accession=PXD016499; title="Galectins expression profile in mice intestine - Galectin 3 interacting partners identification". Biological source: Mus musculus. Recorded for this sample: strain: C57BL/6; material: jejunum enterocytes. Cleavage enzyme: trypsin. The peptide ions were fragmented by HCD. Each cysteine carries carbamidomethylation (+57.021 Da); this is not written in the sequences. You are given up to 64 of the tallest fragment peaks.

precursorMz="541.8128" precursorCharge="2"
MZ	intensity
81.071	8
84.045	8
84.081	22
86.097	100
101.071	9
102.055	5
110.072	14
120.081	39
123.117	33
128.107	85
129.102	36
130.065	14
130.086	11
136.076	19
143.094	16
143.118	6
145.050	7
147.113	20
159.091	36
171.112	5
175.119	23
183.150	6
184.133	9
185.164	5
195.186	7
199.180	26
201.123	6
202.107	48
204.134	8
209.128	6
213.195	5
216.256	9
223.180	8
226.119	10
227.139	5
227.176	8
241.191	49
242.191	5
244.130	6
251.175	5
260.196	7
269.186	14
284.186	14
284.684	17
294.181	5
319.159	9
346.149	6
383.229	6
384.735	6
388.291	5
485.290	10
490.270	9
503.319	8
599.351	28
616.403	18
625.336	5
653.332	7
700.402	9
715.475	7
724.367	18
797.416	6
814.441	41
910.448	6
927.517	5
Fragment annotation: 175.119 y1 | 599.351 y5 | 700.402 y6 | 814.441 y7 | 927.517 y8 | 269.186 b2 | 383.229 b3 | 797.416 y7-NH3 | 251.175 b2-H2O | 128.107 a1 | 241.191 a2 | 84.045 immonium E-H2O | 86.097 immonium L/I | 102.055 immonium E
Best match: (+42.01)-IINTPEVVR
Est. probability: 70%
Precursor neutral mass: 1081.611 Da